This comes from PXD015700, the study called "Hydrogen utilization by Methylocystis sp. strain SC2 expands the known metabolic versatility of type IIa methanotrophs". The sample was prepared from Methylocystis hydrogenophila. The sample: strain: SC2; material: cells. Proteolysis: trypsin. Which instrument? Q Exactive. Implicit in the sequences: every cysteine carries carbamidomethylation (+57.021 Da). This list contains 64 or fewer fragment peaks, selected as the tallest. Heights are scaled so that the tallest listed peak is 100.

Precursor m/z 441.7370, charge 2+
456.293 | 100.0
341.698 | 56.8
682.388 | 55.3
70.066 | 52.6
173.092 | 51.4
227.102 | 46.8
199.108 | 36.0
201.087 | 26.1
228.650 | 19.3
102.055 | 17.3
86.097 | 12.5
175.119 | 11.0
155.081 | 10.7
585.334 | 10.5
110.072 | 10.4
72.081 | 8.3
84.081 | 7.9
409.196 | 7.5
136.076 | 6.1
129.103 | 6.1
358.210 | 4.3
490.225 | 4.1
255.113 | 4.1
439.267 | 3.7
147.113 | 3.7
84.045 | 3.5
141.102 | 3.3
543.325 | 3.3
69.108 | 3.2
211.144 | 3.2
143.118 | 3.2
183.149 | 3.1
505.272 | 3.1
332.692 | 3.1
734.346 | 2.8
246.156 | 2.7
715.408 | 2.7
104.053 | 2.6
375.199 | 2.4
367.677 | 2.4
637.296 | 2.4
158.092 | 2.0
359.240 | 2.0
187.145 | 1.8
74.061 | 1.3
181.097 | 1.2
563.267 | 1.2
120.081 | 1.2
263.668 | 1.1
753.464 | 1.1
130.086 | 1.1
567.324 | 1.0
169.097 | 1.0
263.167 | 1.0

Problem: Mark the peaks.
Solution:
70.066	imm. P
84.045	imm. E-H2O
86.097	imm. L/I
102.055	imm. E
158.092	y1-NH3+
173.092	a2+
175.119	y1+
183.149	internal PI-CO
199.108	internal EP-CO
201.087	b2+
211.144	internal PI
227.102	internal EP
228.650	y4++
246.156	y2+
332.692	y6-H2O++
341.698	y6++
359.240	y3+
439.267	y4-NH3+
456.293	y4+
567.324	y5-H2O+
585.334	y5+
682.388	y6+

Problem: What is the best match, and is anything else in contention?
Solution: AEPEPIAR, 99%

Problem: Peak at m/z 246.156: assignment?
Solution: m/z 246.156 is due to y2+, that is, the last 2 residues (AR), charge 1+.

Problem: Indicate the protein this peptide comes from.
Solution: Uncharacterized protein (EHO51_03135, A0A3G8M1L1, Methylocystis rosea), residues 125 to 132 (shared; other genes: 1).